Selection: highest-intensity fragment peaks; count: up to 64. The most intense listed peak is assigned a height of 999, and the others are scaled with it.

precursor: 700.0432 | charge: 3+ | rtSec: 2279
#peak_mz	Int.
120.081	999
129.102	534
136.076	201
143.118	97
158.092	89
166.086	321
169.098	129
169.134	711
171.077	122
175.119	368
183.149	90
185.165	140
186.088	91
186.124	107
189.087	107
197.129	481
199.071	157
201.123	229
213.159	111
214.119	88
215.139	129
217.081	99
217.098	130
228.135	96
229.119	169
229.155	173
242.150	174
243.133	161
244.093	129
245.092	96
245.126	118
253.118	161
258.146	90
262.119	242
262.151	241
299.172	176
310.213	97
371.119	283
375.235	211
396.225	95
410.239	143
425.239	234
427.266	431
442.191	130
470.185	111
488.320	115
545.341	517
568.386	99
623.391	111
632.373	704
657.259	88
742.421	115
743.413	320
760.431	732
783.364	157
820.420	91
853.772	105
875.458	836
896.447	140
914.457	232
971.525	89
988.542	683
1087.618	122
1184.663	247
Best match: ESGDVKQGLPVLDQSGLISR (prob. 99%)
Modified residues: none
Calculated mass: 2097.1066 Da
Explained intensity: 65%
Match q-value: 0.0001
Precursor neutral mass: 2097.108 Da
Matched peaks: 158.092 = y1-NH3 | 169.134 = internal-PV-CO | 175.119 = y1 | 185.165 = internal-VL-CO | 186.088 = internal-QG | 189.087 = a2 | 197.129 = internal-PV | 199.071 = b2-H2O | 201.123 = internal-IS | 213.159 = internal-VL | 217.081 = b2 | 229.119 = internal-LD | 244.093 = internal-DQ | 245.126 = y2-NH3 | 258.146 = internal-SGL | 262.151 = y2 | 299.172 = internal-QGL | 310.213 = internal-LPV | 371.119 = b4-H2O | 375.235 = y3 | 396.225 = internal-QGLP | 425.239 = internal-PVLD | 427.266 = internal-KQGL | 470.185 = b5-H2O | 488.320 = y4 | 545.341 = y5 | 632.373 = y6 | 742.421 = y7-H2O | 760.431 = y7 | 783.364 = b8-H2O | 875.458 = y8 | 896.447 = b9-H2O | 914.457 = b9 | 971.525 = y9-NH3 | 988.542 = y9 | 1087.618 = y10 | 1184.663 = y11

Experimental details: Peptides were produced with trypsin as the protease. Source instrument: Q Exactive.